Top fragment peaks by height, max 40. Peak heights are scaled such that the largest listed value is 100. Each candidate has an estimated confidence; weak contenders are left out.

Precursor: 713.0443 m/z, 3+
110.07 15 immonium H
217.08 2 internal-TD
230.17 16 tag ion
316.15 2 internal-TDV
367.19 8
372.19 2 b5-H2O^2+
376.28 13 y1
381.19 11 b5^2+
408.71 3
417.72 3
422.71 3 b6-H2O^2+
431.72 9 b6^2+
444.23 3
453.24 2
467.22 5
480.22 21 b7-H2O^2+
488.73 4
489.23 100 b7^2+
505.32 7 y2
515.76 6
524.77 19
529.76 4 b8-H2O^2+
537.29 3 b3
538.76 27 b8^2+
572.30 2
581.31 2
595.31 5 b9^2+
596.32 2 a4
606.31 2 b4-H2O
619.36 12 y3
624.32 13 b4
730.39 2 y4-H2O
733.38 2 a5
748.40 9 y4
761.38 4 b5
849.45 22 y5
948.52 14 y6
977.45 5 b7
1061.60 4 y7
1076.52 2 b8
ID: (tmt)-YGSSHTDVIVTENEK(tmt)
Certainty: very high
Molecular formula: C87[13C]8H151N21[15N]2O32
Calculated mass: 2136.1105 Da
Intensity explained: 86%
Cleavages seen: 12 of 14
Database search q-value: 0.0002
Protein's organism: Rattus norvegicus
Order not shown by the fragments: Y1-S3

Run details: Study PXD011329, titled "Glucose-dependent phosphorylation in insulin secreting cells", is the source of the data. The material is from Rattus norvegicus. The sample: strain: INS-1E; material: cell lysate; medium: Krebs-Ringer bicarbonate HEPES buffer; extract: TiO2 phosphopeptide-enriched; multiplexed conditions: high glucose 16.7 mM and low glucose 2.5 mM at 5, 30 and 60 min. Proteins were digested with trypsin. Mass spectrometer used: LTQ Orbitrap Elite.